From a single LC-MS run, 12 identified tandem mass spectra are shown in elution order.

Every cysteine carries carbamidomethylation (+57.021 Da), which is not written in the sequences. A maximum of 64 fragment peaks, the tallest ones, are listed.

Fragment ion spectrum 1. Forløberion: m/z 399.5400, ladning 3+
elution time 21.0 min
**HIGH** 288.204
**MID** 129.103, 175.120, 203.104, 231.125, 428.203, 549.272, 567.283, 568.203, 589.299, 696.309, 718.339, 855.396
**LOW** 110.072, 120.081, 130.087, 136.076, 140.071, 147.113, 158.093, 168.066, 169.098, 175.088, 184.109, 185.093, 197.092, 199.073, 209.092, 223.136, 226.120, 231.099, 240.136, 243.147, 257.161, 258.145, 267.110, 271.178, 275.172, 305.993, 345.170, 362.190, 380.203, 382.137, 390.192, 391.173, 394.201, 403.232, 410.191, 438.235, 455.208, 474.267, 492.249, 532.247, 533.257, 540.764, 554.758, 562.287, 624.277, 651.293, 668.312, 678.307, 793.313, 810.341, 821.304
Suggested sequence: VNKHEDADIR (confidence 99%)
Labelled peaks: 175.120: y1, 288.204: y2, 403.232: y3, 474.267: y4, 589.299: y5, 718.339: y6, 855.396: y7, 428.203: y7++, 492.249: y8++, 549.272: y9++, 455.208: b8++, 158.093: y1-NH3, 271.178: y2-NH3, 540.764: y9-NH3++, 197.092: b2-NH3, 243.147: int. NK, 267.110: int. HE, 380.203: int. NKH, 382.137: int. HED, 110.072: immonium H

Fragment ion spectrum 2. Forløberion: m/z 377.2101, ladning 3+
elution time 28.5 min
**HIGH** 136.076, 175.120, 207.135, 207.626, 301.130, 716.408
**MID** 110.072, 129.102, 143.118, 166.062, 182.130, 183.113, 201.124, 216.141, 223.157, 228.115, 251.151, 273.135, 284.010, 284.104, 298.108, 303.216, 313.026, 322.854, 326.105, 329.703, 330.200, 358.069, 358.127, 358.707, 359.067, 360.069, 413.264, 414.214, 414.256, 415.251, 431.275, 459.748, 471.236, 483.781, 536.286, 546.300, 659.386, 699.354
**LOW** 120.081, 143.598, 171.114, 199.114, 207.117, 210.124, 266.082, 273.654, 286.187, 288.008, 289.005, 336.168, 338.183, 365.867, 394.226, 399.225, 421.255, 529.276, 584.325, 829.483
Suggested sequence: YHLGLDQKR (confidence 99%)
Labelled peaks: 175.120: y1, 303.216: y2, 431.275: y3, 216.141: y3++, 546.300: y4, 273.654: y4++, 659.386: y5, 330.200: y5++, 716.408: y6, 358.707: y6++, 829.483: y7, 415.251: y7++, 483.781: y8++, 322.854: y8+++, 301.130: b2, 414.214: b3, 471.236: b4, 584.325: b5, 699.354: b6, 286.187: y2-NH3, 143.598: y2-NH3++, 413.264: y3-H2O, 207.626: y3-NH3++, 529.276: y4-NH3, 273.135: a2, 143.118: int. LG-CO, 171.114: int. LG, 223.157: int. HL-CO, 251.151: int. HL, 399.225: int. LGLD, 421.255: int. HLGL, 110.072: immonium H, 136.076: immonium Y

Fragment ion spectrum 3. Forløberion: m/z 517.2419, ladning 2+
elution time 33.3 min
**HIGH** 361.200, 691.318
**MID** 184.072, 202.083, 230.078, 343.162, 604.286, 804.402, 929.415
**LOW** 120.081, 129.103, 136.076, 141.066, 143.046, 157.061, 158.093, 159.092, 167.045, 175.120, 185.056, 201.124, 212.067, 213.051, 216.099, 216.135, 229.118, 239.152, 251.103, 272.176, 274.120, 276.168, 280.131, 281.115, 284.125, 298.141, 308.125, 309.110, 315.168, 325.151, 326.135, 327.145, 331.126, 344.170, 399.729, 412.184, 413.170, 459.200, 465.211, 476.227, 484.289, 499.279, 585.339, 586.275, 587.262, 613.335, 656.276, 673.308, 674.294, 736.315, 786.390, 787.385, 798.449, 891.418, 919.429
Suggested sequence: NDISQDWR (confidence 99%)
Labelled peaks: 175.120: y1, 361.200: y2, 476.227: y3, 604.286: y4, 691.318: y5, 804.402: y6, 919.429: y7, 230.078: b2, 343.162: b3, 158.093: y1-NH3, 344.170: y2-NH3, 459.200: y3-NH3, 586.275: y4-H2O, 587.262: y4-NH3, 673.308: y5-H2O, 674.294: y5-NH3, 786.390: y6-H2O, 212.067: b2-H2O, 213.051: b2-NH3, 325.151: b3-H2O, 326.135: b3-NH3, 412.184: b4-H2O, 413.170: b4-NH3, 202.083: a2, 315.168: a3, 201.124: int. IS, 216.099: int. SQ, 229.118: int. DI, 331.126: int. SQD, 159.092: immonium W

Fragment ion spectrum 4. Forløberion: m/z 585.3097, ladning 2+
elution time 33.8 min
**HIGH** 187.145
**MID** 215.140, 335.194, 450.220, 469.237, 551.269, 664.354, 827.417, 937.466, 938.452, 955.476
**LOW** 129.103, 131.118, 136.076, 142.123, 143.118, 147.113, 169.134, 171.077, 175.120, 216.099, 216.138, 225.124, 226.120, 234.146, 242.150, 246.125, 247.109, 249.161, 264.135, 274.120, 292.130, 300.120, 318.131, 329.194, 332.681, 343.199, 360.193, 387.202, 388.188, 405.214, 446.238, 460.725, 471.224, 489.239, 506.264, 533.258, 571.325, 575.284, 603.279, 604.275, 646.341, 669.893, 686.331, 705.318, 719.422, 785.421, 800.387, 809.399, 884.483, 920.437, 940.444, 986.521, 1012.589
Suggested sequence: TIQYLTDTSK (confidence 99%)
Labelled peaks: 147.113: y1, 234.146: y2, 335.194: y3, 450.220: y4, 551.269: y5, 664.354: y6, 332.681: y6++, 827.417: y7, 955.476: y8, 215.140: b2, 343.199: b3, 506.264: b4, 129.103: y1-H2O, 216.138: y2-H2O, 533.258: y5-H2O, 646.341: y6-H2O, 809.399: y7-H2O, 937.466: y8-H2O, 938.452: y8-NH3, 469.237: y8-H2O++, 489.239: b4-NH3, 187.145: a2, 242.150: int. IQ, 264.135: int. QY-CO, 292.130: int. QY, 300.120: int. TDT-H2O, 318.131: int. TDT, 405.214: int. IQY, 136.076: immonium Y

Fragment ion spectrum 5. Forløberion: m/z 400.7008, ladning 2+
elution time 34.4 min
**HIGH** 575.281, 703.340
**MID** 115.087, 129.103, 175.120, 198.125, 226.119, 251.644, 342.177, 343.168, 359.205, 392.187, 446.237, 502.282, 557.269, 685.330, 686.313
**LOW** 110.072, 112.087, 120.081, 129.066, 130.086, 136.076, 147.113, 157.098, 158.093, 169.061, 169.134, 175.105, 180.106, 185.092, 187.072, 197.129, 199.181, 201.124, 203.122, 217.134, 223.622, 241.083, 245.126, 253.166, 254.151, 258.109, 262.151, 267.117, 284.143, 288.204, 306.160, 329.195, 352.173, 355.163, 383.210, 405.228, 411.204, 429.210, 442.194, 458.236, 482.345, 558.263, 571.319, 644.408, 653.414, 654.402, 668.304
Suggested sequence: PQESPSR (confidence 99%)
Labelled peaks: 175.120: y1, 262.151: y2, 359.205: y3, 446.237: y4, 223.622: y4++, 575.281: y5, 703.340: y6, 352.173: y6++, 226.119: b2, 355.163: b3, 442.194: b4, 158.093: y1-NH3, 245.126: y2-NH3, 342.177: y3-NH3, 429.210: y4-NH3, 557.269: y5-H2O, 685.330: y6-H2O, 686.313: y6-NH3, 343.168: y6-H2O++, 198.125: a2, 392.187: prec-NH3++, 157.098: int. SP-CO, 185.092: int. SP, 258.109: int. QE, 112.087: immonium R-NH3

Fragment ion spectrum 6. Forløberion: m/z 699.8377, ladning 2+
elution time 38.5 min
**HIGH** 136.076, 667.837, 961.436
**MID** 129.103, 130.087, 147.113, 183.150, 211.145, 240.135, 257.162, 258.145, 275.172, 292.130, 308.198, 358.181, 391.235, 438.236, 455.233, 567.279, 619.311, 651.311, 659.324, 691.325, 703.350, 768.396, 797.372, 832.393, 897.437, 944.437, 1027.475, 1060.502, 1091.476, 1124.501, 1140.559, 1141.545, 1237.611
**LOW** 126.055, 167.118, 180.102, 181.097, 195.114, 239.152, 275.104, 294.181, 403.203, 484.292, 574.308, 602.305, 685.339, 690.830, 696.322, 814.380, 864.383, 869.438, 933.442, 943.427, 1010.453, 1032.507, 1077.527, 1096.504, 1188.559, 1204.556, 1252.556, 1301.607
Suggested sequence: PPLM[+15.9949]FTEEYQK (confidence 99%)
Labelled peaks: 147.113: y1, 275.172: y2, 438.236: y3, 567.279: y4, 696.322: y5, 797.372: y6, 944.437: y7, 1091.476: y8, 1204.556: y9, 1301.607: y10, 651.311: y10++, 195.114: b2, 308.198: b3, 455.233: b4, 602.305: b5, 703.350: b6, 832.393: b7, 961.436: b8, 1124.501: b9, 1252.556: b10, 129.103: y1-H2O, 130.087: y1-NH3, 257.162: y2-H2O, 258.145: y2-NH3, 1027.475: y8-CH4SO, 1140.559: y9-CH4SO, 1237.611: y10-CH4SO, 619.311: y10-CH4SO++, 391.235: b4-CH4SO, 685.339: b6-H2O, 768.396: b7-CH4SO, 814.380: b7-H2O, 897.437: b8-CH4SO, 943.427: b8-H2O, 1060.502: b9-CH4SO, 1188.559: b10-CH4SO, 167.118: a2, 574.308: a5, 933.442: a8, 1096.504: a9, 667.837: prec-CH4SO++, 690.830: prec-H2O++, 691.325: prec-NH3++, 183.150: int. PL-CO, 211.145: int. PL, 292.130: int. YQ, 358.181: int. PLM[+15.9949], 136.076: immonium Y

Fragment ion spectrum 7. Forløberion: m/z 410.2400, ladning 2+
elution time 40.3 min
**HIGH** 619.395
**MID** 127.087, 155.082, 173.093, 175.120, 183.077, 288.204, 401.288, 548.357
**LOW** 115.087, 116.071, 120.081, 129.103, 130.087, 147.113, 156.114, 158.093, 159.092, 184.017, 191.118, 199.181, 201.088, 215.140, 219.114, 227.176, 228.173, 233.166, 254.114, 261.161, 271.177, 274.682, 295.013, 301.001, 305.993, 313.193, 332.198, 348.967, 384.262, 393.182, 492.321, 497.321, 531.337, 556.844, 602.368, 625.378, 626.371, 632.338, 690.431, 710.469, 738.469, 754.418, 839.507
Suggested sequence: [+42.0106]-SAAFLLR (confidence 99%)
Labelled peaks: 175.120: y1, 288.204: y2, 401.288: y3, 548.357: y4, 274.682: y4++, 619.395: y5, 690.431: y6, 201.088: b2, 158.093: y1-NH3, 271.177: y2-NH3, 384.262: y3-NH3, 602.368: y5-NH3, 183.077: b2-H2O, 254.114: b3-H2O, 173.093: a2, 191.118: int. AF-CO, 199.181: int. LL-CO, 219.114: int. AF, 227.176: int. LL, 233.166: int. FL-CO, 261.161: int. FL, 332.198: int. AFL, 120.081: immonium F

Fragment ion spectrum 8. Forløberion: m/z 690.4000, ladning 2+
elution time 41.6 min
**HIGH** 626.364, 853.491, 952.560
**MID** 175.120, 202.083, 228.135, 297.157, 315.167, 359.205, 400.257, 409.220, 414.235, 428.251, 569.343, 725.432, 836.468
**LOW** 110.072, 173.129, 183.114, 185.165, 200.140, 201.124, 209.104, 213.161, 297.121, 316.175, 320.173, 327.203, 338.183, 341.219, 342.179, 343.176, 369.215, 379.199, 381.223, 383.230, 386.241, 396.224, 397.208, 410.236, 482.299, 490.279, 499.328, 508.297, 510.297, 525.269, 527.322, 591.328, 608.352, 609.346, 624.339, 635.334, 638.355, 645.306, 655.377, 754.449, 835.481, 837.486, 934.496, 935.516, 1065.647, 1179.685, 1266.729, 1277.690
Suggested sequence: ISNLVQVGPLPSR (confidence 90%)
Labelled peaks: 175.120: y1, 359.205: y3, 569.343: y5, 626.364: y6, 725.432: y7, 853.491: y8, 952.560: y9, 1065.647: y10, 1179.685: y11, 1266.729: y12, 201.124: b2, 315.167: b3, 428.251: b4, 527.322: b5, 655.377: b6, 754.449: b7, 342.179: y3-NH3, 608.352: y6-H2O, 835.481: y8-H2O, 836.468: y8-NH3, 183.114: b2-H2O, 297.157: b3-H2O, 510.297: b5-NH3, 638.355: b6-NH3, 173.129: a2, 400.257: a4, 499.328: a5, 185.165: int. LV-CO, 200.140: int. NL-CO, 202.083: int. SN, 213.161: int. LV, 228.135: int. NL, 327.203: int. NLV, 341.219: int. LVQ, 414.235: int. SNLV

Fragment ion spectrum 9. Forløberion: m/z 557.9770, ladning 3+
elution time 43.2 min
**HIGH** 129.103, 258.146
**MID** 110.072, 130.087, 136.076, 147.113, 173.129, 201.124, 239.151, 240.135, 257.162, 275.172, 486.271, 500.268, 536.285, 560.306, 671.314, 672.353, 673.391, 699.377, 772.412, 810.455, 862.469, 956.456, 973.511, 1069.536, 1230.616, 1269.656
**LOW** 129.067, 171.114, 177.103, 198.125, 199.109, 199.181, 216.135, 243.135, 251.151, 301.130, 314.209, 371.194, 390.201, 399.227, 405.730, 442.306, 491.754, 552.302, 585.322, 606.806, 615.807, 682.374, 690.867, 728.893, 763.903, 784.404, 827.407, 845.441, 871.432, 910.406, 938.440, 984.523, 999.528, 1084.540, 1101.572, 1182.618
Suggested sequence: KSLLEQYHLGLDQK (confidence 99%)
Labelled peaks: 147.113: y1, 275.172: y2, 390.201: y3, 560.306: y5, 673.391: y6, 810.455: y7, 405.730: y7++, 973.511: y8, 1101.572: y9, 1230.616: y10, 615.807: y10++, 672.353: y11++, 728.893: y12++, 772.412: y13++, 216.135: b2, 442.306: b4, 862.469: b7, 999.528: b8, 500.268: b8++, 585.322: b10++, 699.377: b12++, 129.103: y1-H2O, 130.087: y1-NH3, 257.162: y2-H2O, 258.146: y2-NH3, 1084.540: y9-NH3, 606.806: y10-H2O++, 763.903: y13-NH3++, 198.125: b2-H2O, 199.109: b2-NH3, 682.374: b6-NH3, 845.441: b7-NH3, 491.754: b8-NH3++, 690.867: b12-NH3++, 552.302: prec-NH3+++, 171.114: int. LG, 173.129: int. SL-CO, 201.124: int. SL, 243.135: int. LE, 251.151: int. HL, 301.130: int. YH, 314.209: int. SLL, 371.194: int. LEQ, 399.227: int. LGLD, 110.072: immonium H, 136.076: immonium Y

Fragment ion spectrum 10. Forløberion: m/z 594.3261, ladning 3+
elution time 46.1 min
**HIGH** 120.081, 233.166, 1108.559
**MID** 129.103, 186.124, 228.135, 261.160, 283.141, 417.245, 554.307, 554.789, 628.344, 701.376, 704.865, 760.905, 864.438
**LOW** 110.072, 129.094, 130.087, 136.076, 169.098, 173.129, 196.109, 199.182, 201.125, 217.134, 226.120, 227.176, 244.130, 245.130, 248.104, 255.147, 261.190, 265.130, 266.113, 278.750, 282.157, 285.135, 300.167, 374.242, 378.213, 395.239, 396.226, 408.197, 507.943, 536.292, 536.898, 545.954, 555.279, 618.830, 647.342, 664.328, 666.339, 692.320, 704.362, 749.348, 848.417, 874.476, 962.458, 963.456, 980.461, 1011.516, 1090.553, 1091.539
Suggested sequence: FLINGKPFYFHGVNK (confidence 99%)
Labelled peaks: 417.245: y4, 554.307: y5, 701.376: y6, 864.438: y7, 1011.516: y8, 1108.559: y9, 554.789: y9++, 618.830: y10++, 647.342: y11++, 704.362: y12++, 261.160: b2, 374.242: b3, 760.905: b13++, 129.103: y1-H2O, 130.087: y1-NH3, 244.130: y2-NH3, 1091.539: y9-NH3, 233.166: a2, 186.124: int. GK, 199.182: int. LI-CO, 217.134: int. PF-CO, 227.176: int. LI, 228.135: int. IN, 245.130: int. PF, 285.135: int. FH, 300.167: int. NGK, 408.197: int. HGVN, 692.320: int. PFYFH, 110.072: immonium H, 120.081: immonium F, 136.076: immonium Y, 704.865: y12++ 13C

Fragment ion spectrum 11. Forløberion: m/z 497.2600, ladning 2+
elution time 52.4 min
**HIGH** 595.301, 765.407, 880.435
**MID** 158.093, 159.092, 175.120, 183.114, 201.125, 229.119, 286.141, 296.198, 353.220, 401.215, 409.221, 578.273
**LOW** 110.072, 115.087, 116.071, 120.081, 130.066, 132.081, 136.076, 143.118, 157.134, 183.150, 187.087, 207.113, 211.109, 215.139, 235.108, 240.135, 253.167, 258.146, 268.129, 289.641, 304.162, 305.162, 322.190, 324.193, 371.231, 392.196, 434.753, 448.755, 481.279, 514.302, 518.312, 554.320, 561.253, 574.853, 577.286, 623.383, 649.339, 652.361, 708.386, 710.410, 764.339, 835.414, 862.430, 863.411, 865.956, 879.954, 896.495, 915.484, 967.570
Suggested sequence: LDGLWSFR (confidence 90%)
Labelled peaks: 175.120: y1, 322.190: y2, 409.221: y3, 595.301: y4, 708.386: y5, 765.407: y6, 880.435: y7, 229.119: b2, 286.141: b3, 158.093: y1-NH3, 305.162: y2-NH3, 392.196: y3-NH3, 577.286: y4-H2O, 578.273: y4-NH3, 289.641: y4-NH3++, 862.430: y7-H2O, 863.411: y7-NH3, 211.109: b2-H2O, 268.129: b3-H2O, 201.125: a2, 258.146: a3, 207.113: int. SF-CO, 235.108: int. SF, 120.081: immonium F, 159.092: immonium W

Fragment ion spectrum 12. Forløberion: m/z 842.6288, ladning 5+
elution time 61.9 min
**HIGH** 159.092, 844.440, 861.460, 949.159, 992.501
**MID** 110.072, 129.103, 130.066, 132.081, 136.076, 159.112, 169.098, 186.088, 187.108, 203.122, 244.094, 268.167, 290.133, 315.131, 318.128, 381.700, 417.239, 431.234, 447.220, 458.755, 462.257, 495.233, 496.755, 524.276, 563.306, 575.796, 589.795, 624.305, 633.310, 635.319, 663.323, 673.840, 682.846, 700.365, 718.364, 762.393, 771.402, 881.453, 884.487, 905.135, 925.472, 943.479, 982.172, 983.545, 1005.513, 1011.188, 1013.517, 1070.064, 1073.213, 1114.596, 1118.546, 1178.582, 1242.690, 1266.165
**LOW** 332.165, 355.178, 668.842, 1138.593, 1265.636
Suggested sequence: DKNHPAVVMWSVANEPASHLESAGYYLKMVIAHTKSLD (confidence 99%)
Labelled peaks: 462.257: y4, 563.306: y5, 700.365: y6, 771.402: y7, 884.487: y8, 1114.596: y10, 1242.690: y11, 1013.517: y18++, 1070.064: y19++, 1138.593: y20++, 1266.165: y23++, 844.440: y23+++, 925.472: y25+++, 982.172: y27+++, 1011.188: y28+++, 1073.213: y29+++, 495.233: b4, 663.323: b6, 332.165: b6++, 762.393: b7, 381.700: b7++, 861.460: b8, 431.234: b8++, 992.501: b9, 496.755: b9++, 1178.582: b10, 589.795: b10++, 633.310: b11++, 682.846: b12++, 718.364: b13++, 624.305: b11-H2O++, 673.840: b12-H2O++, 159.112: int. SV-CO, 169.098: int. PA, 186.088: int. AN, 187.108: int. SV, 244.094: int. NE, 268.167: int. PAV, 290.133: int. MW-CO, 315.131: int. ANE, 318.128: int. MW, 635.319: int. PASHLE, 110.072: immonium H, 136.076: immonium Y, 159.092: immonium W

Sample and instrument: The biological source of the sample is Homo sapiens. The experiment used HCD for fragmentation.